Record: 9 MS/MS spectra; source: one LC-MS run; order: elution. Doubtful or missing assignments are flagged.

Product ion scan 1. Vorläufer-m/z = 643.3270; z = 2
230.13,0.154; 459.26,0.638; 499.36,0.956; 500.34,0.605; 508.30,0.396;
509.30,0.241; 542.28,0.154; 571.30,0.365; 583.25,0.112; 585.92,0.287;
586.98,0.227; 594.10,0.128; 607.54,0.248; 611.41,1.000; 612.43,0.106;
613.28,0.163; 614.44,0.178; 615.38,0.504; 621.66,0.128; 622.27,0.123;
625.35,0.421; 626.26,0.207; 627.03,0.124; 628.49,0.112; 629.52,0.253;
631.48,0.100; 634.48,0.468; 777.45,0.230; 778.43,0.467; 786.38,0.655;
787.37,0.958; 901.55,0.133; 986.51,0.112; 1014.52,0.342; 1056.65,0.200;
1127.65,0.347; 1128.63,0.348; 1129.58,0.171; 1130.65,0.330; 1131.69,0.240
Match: (+229.16)-YDYDNLPR isolated at M+1 (uncertain)
Peak labels: 499.36 -> y4 | 614.44 -> y5 | 777.45 -> y6 | 508.30 -> b2 | 786.38 -> b4

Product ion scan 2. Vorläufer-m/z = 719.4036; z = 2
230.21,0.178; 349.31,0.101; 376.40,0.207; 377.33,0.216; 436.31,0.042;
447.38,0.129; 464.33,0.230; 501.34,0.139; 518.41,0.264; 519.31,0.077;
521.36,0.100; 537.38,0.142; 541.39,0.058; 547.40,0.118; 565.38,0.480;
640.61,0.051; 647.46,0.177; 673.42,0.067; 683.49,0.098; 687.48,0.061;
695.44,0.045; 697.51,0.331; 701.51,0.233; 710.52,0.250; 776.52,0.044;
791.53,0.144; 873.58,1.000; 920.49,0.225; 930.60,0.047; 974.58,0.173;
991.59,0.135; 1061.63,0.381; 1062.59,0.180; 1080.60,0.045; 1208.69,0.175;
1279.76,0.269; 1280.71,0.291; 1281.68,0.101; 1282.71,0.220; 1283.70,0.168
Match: (+229.16)-FSTPEQ(+0.98)AAK(+229.16) (secure)
Peak labels: 376.40 -> y1 | 447.38 -> y2 | 518.41 -> y3 | 647.46 -> y4 | 776.52 -> y5 | 873.58 -> y6 | 974.58 -> y7 | 1061.63 -> y8 | 377.33 -> b1 | 464.33 -> b2 | 565.38 -> b3 | 791.53 -> b5 | 920.49 -> b6 | 991.59 -> b7 | 1062.59 -> b8 | 501.34 -> y3-NH3 | 547.40 -> b3-H2O | 349.31 -> a1 | 436.31 -> a2 | 537.38 -> a3 | 710.52 -> p-H2O²⁺ | 519.31 -> y3 M+1

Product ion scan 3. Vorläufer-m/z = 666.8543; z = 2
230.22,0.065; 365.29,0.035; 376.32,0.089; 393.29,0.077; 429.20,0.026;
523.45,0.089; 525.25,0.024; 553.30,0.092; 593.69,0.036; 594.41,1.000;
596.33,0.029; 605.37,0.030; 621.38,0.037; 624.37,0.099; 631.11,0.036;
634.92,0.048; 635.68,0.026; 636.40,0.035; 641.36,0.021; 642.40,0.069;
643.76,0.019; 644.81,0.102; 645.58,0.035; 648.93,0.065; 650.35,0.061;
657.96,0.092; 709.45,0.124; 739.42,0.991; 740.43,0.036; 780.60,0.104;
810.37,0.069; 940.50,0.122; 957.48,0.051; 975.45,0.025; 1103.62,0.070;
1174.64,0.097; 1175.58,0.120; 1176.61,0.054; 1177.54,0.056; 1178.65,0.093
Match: (+229.16)-YC(+57.02)AN(+0.98)AFK(+229.16) (secure)
Peak labels: 376.32 -> y1 | 523.45 -> y2 | 594.41 -> y3 | 709.45 -> y4 | 780.60 -> y5 | 940.50 -> y6 | 393.29 -> b1 | 553.30 -> b2 | 624.37 -> b3 | 739.42 -> b4 | 810.37 -> b5 | 957.48 -> b6 | 365.29 -> a1 | 525.25 -> a2 | 596.33 -> a3 | 657.96 -> p-H2O²⁺ | 740.43 -> b4 M+1

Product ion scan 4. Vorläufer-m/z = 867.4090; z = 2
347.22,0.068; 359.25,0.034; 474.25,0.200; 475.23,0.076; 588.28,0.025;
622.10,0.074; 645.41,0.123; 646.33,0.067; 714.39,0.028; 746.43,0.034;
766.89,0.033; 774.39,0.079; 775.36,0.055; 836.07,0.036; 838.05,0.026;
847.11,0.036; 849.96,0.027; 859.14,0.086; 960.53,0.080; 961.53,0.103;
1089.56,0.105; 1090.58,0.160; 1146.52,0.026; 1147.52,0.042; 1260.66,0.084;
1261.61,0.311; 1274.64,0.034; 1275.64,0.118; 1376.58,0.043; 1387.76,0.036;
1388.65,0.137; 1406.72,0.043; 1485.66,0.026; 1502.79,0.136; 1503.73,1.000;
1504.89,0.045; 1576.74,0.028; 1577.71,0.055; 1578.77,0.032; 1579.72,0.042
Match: (+229.16)-EDGGWWEGQIN(+0.98)GR (probable)
Peak labels: 347.22 -> y3 | 645.41 -> y6 | 1260.66 -> y11 | 359.25 -> b1 | 474.25 -> b2 | 1089.56 -> b7 | 1274.64 -> b9 | 1387.76 -> b10 | 1502.79 -> b11 | 1485.66 -> b11-NH3 | 746.43 -> a5 | 475.23 -> b2 M+1 | 646.33 -> y6 M+1

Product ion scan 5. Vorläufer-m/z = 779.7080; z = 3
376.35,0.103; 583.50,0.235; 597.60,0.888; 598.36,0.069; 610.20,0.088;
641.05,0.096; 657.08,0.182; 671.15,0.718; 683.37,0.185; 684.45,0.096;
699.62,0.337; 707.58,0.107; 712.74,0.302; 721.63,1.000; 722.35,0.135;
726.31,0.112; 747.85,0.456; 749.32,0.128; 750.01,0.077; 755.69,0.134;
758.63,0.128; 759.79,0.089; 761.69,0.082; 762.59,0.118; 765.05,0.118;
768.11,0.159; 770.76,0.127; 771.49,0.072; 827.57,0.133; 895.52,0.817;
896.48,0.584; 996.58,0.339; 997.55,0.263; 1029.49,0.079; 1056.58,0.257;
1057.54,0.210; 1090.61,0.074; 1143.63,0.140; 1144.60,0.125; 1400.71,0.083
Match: (+229.16)-YSSIC(+57.02)SEHFTPDC(+57.02)FK(+229.16) isolated at M+1 (secure)
Peak labels: 376.35 -> y1 | 683.37 -> y3 | 895.52 -> y5 | 996.58 -> y6 | 1143.63 -> y7 | 641.05 -> y8²⁺ | 749.32 -> y10²⁺ | 1056.58 -> b7 | 597.60 -> b8²⁺ | 671.15 -> b9²⁺ | 721.63 -> b10²⁺ | 827.57 -> b12²⁺ | 684.45 -> y3 M+1 | 896.48 -> y5 M+1 | 997.55 -> y6 M+1 | 1057.54 -> b7 M+1 | 1144.60 -> y7 M+1

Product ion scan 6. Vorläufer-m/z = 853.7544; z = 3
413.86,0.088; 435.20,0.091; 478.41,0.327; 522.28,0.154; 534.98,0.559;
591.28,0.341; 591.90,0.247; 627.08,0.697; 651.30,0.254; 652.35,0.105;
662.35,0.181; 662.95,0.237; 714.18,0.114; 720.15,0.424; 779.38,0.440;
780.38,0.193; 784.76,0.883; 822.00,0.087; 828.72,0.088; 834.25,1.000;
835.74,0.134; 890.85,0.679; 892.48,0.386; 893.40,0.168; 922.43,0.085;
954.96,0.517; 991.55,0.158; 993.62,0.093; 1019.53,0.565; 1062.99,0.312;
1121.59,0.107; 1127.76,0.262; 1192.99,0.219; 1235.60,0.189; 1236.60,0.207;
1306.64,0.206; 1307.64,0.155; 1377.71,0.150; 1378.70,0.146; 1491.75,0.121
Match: (+229.16)-SM(+15.99)PHQEILAADEVLQESEMR isolated at M+1 (uncertain); else (+229.16)-SM(+15.99)PHQ(+0.98)EILAADEVLQESEMR (uncertain)
Peak labels (best match): 435.20 -> y3 | 522.28 -> y4 | 651.30 -> y5 | 779.38 -> y6 | 892.48 -> y7 | 991.55 -> y8 | 1235.60 -> y10 | 1306.64 -> y11 | 1377.71 -> y12 | 1121.59 -> y19²⁺ | 413.86 -> b5²⁺ | 478.41 -> b6²⁺ | 534.98 -> b7²⁺ | 591.28 -> b8²⁺ | 627.08 -> b9²⁺ | 662.35 -> b10²⁺ | 720.15 -> b11²⁺ | 784.76 -> b12²⁺ | 834.25 -> b13²⁺ | 890.85 -> b14²⁺ | 954.96 -> b15²⁺ | 1062.99 -> b17²⁺ | 1192.99 -> b19²⁺ | 922.43 -> y16-NH3²⁺ or y16-H2O²⁺ | 652.35 -> y5 M+1 | 780.38 -> y6 M+1 | 893.40 -> y7 M+1 | 1307.64 -> y11 M+1 | 1378.70 -> y12 M+1

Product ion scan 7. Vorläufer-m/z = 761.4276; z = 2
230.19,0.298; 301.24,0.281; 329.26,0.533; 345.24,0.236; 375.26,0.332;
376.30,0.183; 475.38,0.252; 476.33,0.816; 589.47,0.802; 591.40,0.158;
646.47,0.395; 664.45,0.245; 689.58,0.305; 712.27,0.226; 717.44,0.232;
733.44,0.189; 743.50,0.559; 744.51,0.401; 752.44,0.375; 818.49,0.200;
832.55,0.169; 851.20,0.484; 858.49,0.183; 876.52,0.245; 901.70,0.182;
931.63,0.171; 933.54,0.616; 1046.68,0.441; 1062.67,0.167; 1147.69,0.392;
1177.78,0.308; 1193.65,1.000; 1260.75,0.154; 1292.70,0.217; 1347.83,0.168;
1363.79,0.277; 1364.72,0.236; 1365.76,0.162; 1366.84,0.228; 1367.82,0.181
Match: (+229.16)-VFLGN(+0.98)GISELSR (probable)
Peak labels: 375.26 -> y3 | 591.40 -> y5 | 876.52 -> y8 | 933.54 -> y9 | 1046.68 -> y10 | 1193.65 -> y11 | 329.26 -> b1 | 476.33 -> b2 | 589.47 -> b3 | 646.47 -> b4 | 818.49 -> b6 | 931.63 -> b7 | 1147.69 -> b9 | 1260.75 -> b10 | 1347.83 -> b11 | 858.49 -> y8-H2O | 743.50 -> b5-H2O | 301.24 -> a1 | 733.44 -> a5 | 752.44 -> p-H2O²⁺

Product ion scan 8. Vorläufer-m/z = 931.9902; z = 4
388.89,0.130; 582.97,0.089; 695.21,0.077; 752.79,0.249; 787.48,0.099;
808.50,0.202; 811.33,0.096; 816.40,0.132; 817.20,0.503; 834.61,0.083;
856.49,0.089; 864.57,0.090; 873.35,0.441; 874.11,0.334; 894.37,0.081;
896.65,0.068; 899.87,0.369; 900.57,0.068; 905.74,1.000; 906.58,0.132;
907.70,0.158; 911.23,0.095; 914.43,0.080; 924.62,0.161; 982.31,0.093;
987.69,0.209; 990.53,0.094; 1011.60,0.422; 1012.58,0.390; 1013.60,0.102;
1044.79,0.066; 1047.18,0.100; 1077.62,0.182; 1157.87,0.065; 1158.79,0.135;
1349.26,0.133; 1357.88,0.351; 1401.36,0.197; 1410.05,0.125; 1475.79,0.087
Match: (+229.16)-PGPTQTLSPN(+0.98)GENNNDIIQDNNGTIIPFRK(+229.16) isolated at M+1 (outside chance); else (+229.16)-PGPTQTLSPNGENNNDIIQDNN(+0.98)GTIIPFRK(+229.16) isolated at M+1 (outside chance); else (+229.16)-PGPTQTLSPNGENNN(+0.98)DIIQDNNGTIIPFRK(+229.16) isolated at M+1 (outside chance); else (+229.16)-PGPTQTLSPNGEN(+0.98)NNDIIQDNNGTIIPFRK(+229.16) isolated at M+1 (outside chance)
Peak labels (best match): 388.89 -> y4²⁺ | 695.21 -> y10²⁺ | 752.79 -> y11²⁺ | 816.40 -> y12²⁺ | 834.61 -> y20³⁺ | 811.33 -> b6 | 924.62 -> b7 | 1011.60 -> b8 | 990.53 -> b17²⁺ | 1047.18 -> b18²⁺ | 907.70 -> b7-NH3 | 896.65 -> a7

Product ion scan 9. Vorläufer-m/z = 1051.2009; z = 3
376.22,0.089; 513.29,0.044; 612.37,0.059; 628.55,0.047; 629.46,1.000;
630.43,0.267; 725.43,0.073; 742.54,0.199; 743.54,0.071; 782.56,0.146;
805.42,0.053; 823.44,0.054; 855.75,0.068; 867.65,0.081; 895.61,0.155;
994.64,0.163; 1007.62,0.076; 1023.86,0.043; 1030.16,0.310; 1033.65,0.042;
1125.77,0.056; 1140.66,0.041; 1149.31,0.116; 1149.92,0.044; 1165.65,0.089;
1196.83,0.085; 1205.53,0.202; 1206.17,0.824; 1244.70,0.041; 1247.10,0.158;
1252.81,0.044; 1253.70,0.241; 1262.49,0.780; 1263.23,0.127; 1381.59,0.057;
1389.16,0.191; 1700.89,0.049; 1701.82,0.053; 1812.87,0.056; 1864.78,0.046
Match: SSVGETVYGGSDELSDDITQQQLLPGVK(+229.16) (probable)
Peak labels: 376.22 -> y1 | 629.46 -> y4 | 742.54 -> y5 | 855.75 -> y6 | 1247.10 -> y21²⁺ | 823.44 -> b8 | 1381.59 -> b14 | 1149.31 -> b22²⁺ | 1205.53 -> b23²⁺ | 1262.49 -> b24²⁺ | 1389.16 -> b27²⁺ | 612.37 -> y4-NH3 | 725.43 -> y5-NH3 | 805.42 -> b8-H2O | 1196.83 -> b23-H2O²⁺ | 630.43 -> y4 M+1 | 743.54 -> y5 M+1

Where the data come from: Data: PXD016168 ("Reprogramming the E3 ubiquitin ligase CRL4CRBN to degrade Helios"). Source species: Homo sapiens. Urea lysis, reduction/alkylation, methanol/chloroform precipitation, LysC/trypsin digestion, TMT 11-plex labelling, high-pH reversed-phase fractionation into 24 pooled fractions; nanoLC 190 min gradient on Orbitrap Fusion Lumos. The sample: run type: fraction series; strain: Jurkat; material: cells; health: T-cell acute lymphoblastic leukemia cell line; time: 4 hours; tmt channels: vehicle (DMSO) x3, ALV1 1 µM, ALV2 1 µM; fraction: 24. The peptides result from digestion with trypsin. The fragmentation method was CID, and the measurements were made on Orbitrap Fusion Lumos. Fragment tolerance: 0.5 m/z.